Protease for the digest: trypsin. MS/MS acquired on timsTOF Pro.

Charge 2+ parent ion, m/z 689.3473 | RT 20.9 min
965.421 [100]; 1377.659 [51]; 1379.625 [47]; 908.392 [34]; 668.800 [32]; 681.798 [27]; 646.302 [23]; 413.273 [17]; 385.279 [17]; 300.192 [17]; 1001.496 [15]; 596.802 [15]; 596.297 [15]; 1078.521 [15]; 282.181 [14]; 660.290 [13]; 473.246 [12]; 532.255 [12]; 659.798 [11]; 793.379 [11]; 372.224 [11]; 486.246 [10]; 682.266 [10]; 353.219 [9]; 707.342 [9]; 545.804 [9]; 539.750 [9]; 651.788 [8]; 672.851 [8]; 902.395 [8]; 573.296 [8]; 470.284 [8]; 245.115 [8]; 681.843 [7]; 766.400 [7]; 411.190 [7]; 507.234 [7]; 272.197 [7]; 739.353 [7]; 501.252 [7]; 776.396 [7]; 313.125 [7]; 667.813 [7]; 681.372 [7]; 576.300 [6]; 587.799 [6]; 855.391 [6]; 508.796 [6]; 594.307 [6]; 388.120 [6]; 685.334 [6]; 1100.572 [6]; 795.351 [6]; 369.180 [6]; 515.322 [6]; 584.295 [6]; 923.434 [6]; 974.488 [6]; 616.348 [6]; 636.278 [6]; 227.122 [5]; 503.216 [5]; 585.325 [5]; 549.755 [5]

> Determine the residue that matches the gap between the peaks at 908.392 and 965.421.
The match is glycine (G): gap 57.029, residue mass 57.021.

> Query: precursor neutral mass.
The m/z less the proton mass (1.00728), all multiplied by 2, is 1376.680 Da.

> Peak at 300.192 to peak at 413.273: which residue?
The interval measures 113.081 and matches leucine or isoleucine (L/I), residue mass 113.084.

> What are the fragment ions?
ion	m/z
y4	532.255
y5 +N	646.302
y6 +F	793.379
y7 +D	908.392
y8 +G	965.421
y9 +I	1078.521
y9++	539.750
y10++ +L	596.297
b3 +VSL	300.192
b4 +I	413.273
b6 +GD	585.325
b3-H2O	282.181
a3	272.197
a4	385.279
y10++ 13C	596.802

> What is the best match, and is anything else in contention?
VSLIGDFNGWNR (secure)

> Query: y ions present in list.
y4, y5, y6, y7, y8, y9 and y10.